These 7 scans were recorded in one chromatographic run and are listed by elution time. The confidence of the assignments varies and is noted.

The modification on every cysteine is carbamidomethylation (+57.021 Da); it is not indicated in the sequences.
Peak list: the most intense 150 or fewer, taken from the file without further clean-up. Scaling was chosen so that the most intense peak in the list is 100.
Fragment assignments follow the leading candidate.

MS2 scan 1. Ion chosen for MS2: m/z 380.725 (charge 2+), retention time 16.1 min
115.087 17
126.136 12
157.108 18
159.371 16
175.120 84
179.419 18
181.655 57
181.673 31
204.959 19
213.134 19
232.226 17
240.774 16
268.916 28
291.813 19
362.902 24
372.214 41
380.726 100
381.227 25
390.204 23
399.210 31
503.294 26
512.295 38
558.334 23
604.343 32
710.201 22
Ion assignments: [(157.108, "y1-H2O"), (175.120, "y1"), (372.214, "precursor-NH3²⁺"), (380.726, "precursor²⁺"), (381.227, "precursor²⁺ isotope"), (390.204, "y4"), (503.294, "y5"), (604.343, "y6")]
Candidates, best first:
1) RTLSGAR (90%)
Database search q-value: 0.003
Taxon: Mycobacterium tuberculosis
Stretches of unproven order: S4-A6

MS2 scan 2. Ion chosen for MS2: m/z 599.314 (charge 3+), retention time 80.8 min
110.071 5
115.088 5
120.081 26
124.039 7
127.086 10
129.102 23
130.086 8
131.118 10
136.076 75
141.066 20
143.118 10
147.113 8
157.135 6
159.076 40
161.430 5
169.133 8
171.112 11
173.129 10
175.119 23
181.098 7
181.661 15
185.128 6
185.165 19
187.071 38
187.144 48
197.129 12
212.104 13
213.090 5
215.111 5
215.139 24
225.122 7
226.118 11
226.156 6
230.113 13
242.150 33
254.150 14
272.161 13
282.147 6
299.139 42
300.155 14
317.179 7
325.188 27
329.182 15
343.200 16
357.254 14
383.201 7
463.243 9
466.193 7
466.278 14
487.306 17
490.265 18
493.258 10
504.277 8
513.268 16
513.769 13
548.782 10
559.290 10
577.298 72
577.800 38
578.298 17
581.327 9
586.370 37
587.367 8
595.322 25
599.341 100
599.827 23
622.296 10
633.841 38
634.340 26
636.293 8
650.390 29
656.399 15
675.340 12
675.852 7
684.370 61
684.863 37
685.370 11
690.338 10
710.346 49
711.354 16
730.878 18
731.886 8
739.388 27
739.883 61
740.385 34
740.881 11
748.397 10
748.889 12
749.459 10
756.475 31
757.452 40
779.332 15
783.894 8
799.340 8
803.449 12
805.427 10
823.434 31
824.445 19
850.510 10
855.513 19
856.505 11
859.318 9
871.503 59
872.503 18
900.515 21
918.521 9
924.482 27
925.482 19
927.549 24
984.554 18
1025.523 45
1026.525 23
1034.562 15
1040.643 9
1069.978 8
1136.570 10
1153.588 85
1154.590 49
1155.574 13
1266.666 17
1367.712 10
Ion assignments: nothing assigned
Candidates, best first: unassigned
Several fragments fit a peptide of similar m/z: GELQTIGATTLDEYRK, 3+, precursor 598.98. Ions: y1 147.113, b2 187.071, b3 300.155, y3 466.278, y4 595.322, y5 710.346, y6 823.434, y7 924.482, y8 1025.523, y10 1153.588, y11 1266.666, y12 1367.712

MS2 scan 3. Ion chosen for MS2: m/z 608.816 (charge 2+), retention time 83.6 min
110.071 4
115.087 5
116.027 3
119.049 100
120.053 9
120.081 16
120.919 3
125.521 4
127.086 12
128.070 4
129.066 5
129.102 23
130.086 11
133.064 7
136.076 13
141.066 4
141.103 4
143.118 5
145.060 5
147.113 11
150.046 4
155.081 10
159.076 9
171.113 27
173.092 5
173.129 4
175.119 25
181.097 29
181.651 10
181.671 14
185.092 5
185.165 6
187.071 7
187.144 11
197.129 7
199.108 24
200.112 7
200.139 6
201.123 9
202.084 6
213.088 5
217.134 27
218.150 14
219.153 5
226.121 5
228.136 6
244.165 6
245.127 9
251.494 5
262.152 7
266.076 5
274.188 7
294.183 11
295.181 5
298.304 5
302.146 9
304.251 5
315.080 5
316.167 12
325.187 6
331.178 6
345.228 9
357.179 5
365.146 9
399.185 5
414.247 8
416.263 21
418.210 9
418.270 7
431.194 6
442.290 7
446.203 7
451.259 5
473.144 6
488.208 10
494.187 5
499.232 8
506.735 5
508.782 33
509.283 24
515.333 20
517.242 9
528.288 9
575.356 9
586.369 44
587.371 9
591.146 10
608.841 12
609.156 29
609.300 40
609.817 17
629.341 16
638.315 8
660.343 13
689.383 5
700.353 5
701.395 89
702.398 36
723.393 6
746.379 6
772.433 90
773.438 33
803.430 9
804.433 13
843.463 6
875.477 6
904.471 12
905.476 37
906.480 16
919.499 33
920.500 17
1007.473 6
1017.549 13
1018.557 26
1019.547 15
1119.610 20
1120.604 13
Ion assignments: nothing assigned
Candidates, best first: not identified

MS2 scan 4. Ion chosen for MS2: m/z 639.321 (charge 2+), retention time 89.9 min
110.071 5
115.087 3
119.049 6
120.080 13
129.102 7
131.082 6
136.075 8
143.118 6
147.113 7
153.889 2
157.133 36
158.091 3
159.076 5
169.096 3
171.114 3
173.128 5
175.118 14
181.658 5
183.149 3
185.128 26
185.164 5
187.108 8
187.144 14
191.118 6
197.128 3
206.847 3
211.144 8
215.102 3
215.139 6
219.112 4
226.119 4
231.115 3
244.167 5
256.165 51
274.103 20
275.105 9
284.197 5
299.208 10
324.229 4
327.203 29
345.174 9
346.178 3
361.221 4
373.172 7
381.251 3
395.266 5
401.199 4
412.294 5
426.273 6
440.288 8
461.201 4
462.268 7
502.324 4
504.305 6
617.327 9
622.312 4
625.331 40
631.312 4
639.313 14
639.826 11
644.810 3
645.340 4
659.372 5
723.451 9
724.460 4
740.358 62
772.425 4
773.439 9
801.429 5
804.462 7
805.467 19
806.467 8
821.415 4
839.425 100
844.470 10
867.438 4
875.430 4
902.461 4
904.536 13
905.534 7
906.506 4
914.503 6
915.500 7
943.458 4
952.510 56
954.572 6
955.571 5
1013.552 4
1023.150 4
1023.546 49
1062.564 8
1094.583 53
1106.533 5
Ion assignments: nothing assigned
Candidates, best first: unidentified
Several fragments fit a peptide of similar m/z: ALAALVDYTVSR, 2+, precursor 639.86. Ions: y1 175.118, b2 185.128, b3 256.165, b4 327.203, y3 361.221, b5 440.288, y4 462.268, y5 625.331, y6 740.358, y7 839.425, y8 952.510, y9 1023.546, y10 1094.583

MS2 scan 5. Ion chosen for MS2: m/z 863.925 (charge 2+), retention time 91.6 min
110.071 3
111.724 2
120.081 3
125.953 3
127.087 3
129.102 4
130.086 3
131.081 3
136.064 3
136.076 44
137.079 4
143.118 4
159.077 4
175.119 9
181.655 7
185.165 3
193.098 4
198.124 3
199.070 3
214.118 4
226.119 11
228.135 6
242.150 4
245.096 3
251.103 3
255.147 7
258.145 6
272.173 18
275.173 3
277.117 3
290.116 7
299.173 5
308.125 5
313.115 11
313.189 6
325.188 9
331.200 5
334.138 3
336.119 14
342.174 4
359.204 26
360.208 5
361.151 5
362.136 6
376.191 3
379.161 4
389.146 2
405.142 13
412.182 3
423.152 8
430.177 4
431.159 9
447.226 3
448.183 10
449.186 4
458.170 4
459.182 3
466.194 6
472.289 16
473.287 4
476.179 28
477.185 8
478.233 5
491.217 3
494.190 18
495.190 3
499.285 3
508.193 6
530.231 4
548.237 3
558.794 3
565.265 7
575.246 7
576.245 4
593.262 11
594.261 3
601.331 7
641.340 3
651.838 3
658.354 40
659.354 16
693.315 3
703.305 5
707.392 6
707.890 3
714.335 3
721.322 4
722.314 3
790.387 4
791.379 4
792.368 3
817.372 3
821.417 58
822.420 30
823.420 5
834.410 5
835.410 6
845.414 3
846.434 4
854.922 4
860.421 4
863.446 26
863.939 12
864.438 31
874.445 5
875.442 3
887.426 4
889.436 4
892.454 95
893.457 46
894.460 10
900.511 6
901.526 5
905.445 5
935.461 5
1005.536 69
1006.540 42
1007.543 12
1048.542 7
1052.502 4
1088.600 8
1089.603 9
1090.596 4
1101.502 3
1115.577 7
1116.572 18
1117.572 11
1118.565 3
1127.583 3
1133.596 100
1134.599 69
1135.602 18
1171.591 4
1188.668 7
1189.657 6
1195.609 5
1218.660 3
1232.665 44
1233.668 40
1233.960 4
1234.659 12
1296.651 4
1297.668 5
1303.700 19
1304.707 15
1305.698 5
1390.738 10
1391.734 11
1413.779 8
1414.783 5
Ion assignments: [(131.081, "int(SA-CO)"), (136.076, "Y immonium"), (137.079, "Y immonium isotope"), (159.077, "int(SA)"), (175.119, "y1"), (228.135, "int(VQ)"), (242.150, "int(QL)"), (251.103, "int(YS)"), (255.147, "y2-NH3"), (258.145, "int(SAV)"), (272.173, "y2"), (299.173, "int(AVQ)"), (308.125, "a3"), (313.189, "int(QLA)"), (336.119, "b3"), (342.174, "y3-NH3"), (359.204, "y3"), (360.208, "y3 isotope"), (379.161, "int(GYSA)"), (405.142, "b4-H2O"), (423.152, "b4"), (466.194, "a5"), (472.289, "y4"), (476.179, "b5-H2O"), (477.185, "b5-H2O isotope"), (494.190, "b5"), (495.190, "b5 isotope"), (558.794, "y10-NH3²⁺"), (565.265, "a6"), (575.246, "b6-H2O"), (576.245, "b6-H2O isotope"), (593.262, "b6"), (594.261, "b6 isotope"), (601.331, "y5"), (658.354, "y6"), (659.354, "y6 isotope"), (703.305, "b7-H2O"), (721.322, "b7"), (817.372, "b8-NH3"), (821.417, "y7"), (822.420, "y7 isotope"), (823.420, "y7 2nd isotope"), (834.410, "b8"), (835.410, "b8 isotope"), (854.922, "precursor-NH3²⁺"), (874.445, "y8-H2O"), (875.442, "y8-H2O isotope"), (887.426, "b9-H2O"), (892.454, "y8"), (893.457, "y8 isotope"), (894.460, "y8 2nd isotope"), (905.445, "b9"), (1005.536, "y9"), (1006.540, "y9 isotope"), (1007.543, "y9 2nd isotope"), (1115.577, "y10-H2O"), (1116.572, "y10-NH3"), (1117.572, "y10-NH3 isotope"), (1118.565, "y10-NH3 2nd isotope"), (1133.596, "y10"), (1134.599, "y10 isotope"), (1135.602, "y10 2nd isotope"), (1232.665, "y11"), (1233.668, "y11 isotope"), (1303.700, "y12"), (1304.707, "y12 isotope"), (1390.738, "y13"), (1391.734, "y13 isotope")]
Candidates, best first:
1) DGYSAVQLAYGEISPR isolated at M+1 (90%)
Stretches of unproven order: D1-Y3

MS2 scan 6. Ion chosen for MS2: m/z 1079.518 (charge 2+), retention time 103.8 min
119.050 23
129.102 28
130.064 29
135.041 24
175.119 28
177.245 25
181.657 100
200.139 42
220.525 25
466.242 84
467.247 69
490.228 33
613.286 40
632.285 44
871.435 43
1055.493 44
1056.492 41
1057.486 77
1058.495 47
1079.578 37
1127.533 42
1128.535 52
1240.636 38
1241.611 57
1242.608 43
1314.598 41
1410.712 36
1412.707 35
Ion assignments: nothing assigned
Candidates, best first: none found

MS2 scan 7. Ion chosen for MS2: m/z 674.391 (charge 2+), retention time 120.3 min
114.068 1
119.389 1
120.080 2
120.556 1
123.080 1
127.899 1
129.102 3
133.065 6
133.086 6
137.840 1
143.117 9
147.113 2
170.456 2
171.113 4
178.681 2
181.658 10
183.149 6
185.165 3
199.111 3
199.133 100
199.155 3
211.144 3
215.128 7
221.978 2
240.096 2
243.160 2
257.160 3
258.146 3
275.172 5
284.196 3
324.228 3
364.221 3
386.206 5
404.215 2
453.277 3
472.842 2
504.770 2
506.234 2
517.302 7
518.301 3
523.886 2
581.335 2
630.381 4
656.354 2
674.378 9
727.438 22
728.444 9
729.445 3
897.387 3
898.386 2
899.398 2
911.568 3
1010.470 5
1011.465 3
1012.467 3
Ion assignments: nothing assigned
Candidates, best first: none found

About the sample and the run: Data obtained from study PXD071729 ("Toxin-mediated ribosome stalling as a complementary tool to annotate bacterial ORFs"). This sample is of Mycobacterium tuberculosis H37Rv origin. Digestion was done with trypsin. Analysis was carried out on Orbitrap Eclipse.